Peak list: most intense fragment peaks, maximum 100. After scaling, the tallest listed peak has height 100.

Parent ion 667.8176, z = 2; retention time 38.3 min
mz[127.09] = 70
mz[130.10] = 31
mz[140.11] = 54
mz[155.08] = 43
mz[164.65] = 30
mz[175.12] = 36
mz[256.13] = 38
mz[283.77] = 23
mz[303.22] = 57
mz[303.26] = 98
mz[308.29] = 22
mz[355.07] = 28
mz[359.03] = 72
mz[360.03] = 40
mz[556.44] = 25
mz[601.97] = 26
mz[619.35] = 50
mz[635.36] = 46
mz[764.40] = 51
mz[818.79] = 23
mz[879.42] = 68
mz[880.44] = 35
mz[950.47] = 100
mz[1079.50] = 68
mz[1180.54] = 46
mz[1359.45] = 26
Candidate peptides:
1. GPTEADELM(+15.99)K(+72.02)R	moderate, 75%
Explained peaks: a2 = 127.09; b2 = 155.08; y1 = 175.12; b3 = 256.13; y4 = 635.36; y5 = 764.40; y6 = 879.42; y7 = 950.47; y8 = 1079.50; y9 = 1180.54

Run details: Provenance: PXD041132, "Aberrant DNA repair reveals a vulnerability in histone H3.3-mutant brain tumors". The analysed material came from Homo sapiens. Sample conditions: run type: blank. The proteins had been digested by trypsin. The spectra come from Q Exactive HF, and fragmentation was by HCD.